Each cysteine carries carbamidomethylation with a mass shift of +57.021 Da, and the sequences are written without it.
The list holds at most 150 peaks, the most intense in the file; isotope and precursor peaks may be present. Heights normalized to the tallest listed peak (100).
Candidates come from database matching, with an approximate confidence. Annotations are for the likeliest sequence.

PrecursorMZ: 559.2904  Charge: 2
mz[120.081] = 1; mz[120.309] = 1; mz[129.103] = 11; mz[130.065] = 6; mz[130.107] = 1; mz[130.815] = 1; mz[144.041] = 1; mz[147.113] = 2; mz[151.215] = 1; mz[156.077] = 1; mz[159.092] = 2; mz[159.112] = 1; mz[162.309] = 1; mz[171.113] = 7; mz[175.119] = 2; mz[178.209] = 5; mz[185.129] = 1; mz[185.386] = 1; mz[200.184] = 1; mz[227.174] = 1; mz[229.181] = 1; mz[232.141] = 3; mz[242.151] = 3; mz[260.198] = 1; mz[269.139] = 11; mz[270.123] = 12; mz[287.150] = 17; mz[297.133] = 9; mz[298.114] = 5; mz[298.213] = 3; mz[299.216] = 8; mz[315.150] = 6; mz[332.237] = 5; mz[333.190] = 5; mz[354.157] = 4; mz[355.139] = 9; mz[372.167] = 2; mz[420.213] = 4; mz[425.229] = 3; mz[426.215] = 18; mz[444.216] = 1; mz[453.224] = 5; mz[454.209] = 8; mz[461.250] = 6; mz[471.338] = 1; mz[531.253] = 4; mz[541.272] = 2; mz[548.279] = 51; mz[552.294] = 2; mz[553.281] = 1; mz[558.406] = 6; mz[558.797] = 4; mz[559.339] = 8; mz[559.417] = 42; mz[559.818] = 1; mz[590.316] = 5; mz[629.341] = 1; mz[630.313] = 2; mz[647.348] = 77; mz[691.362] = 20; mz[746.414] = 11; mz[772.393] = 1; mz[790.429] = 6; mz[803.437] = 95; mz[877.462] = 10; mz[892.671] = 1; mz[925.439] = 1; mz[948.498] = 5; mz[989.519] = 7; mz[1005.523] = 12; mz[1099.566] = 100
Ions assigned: y1 +R 175.119 | y2 +G 232.141 | y3 +T 333.190 | y4 +Q 461.250 | y5 +S 548.279 | y6 +V 647.348 | y7 +V 746.414 | y8 +G 803.437 | y9 +W 989.519 | b3 +QWG 372.167 | y4-NH3 444.216 | y5-NH3 531.253 | y6-H2O 629.341 | b2-H2O 297.133 | b3-H2O 354.157 | b3-NH3 355.139 | b4-H2O 453.224 | b4-NH3 454.209 | b5-H2O 552.294 | b5-NH3 553.281 | a2 287.150 | W immonium 159.092
Rank 1: QWGVVSQTGR, almost certain, 99%
PTMs: none; Elemental formula: C48H76N16O15; Explained intensity: 48%; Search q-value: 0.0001

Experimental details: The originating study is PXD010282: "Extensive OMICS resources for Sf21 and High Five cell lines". Species listed for the study: Spodoptera frugiperda and Trichoplusia ni. Experimental condition: strain: High Five; material: cells; extract: tryptic peptides, high pH reversed-phase prefractionated; method: MaxQuant Andromeda peak list, HCD FTMS. Digestion of the proteins employed trypsin. Fragment peaks have been charge-reduced to 1+ wherever their charge could be determined.